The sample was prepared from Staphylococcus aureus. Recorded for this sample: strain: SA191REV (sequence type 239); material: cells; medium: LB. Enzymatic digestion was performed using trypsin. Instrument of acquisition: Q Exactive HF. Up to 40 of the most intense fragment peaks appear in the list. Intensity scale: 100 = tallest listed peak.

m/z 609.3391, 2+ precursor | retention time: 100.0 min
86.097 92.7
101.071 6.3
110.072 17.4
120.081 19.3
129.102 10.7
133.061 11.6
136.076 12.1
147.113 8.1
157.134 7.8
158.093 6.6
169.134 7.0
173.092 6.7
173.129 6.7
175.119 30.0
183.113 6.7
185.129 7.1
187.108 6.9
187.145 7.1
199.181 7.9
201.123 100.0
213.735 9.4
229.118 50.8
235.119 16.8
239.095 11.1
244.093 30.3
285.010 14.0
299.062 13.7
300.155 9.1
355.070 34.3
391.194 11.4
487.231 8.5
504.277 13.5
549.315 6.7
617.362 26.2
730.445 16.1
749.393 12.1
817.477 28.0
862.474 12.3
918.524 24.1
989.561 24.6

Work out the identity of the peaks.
{"imm. L/I": 86.097, "internal-LA-CO": 157.134, "y(1)-NH3": 158.093, "internal-AT": 173.092, "y(1)": 175.119, "internal-LA": 185.129, "a(2)": 201.123, "b(2)": 229.118, "b(3)": 300.155, "y(3)": 391.194, "y(4)": 504.277, "y(5)": 617.362, "y(6)": 730.445, "y(7)": 817.477, "y(8)": 918.524, "y(9)": 989.561}

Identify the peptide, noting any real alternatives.
DLATSLIISER - 0.99

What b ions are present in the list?
b2 and b3.